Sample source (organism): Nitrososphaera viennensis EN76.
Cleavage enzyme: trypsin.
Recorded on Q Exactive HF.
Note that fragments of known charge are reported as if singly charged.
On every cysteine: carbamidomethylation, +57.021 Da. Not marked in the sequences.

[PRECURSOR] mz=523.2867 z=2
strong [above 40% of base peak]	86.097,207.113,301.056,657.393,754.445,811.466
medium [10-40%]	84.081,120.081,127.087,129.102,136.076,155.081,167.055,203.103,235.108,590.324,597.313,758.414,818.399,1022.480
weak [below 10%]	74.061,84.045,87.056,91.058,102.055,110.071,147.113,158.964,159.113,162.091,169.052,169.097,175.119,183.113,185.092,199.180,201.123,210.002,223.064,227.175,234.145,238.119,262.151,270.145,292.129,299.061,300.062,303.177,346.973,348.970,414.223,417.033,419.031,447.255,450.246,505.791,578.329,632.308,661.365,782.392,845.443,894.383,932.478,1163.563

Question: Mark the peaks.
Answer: 147.113 (y1 +K) | 234.145 (y2 +S) | 447.255 (y4 +NV) | 657.393 (y6 +PI) | 754.445 (y7 +P) | 811.466 (y8 +G) | 235.108 (b2 +SF) | 292.129 (b3 +G) | 129.102 (y1-H2O) | 207.113 (a2) | 127.087 (int GP-CO) | 155.081 (int GP) | 84.081 (immonium K-NH3) | 86.097 (immonium L/I) | 87.056 (immonium N) | 120.081 (immonium F)

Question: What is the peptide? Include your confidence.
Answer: SFGPPINVSK - 99%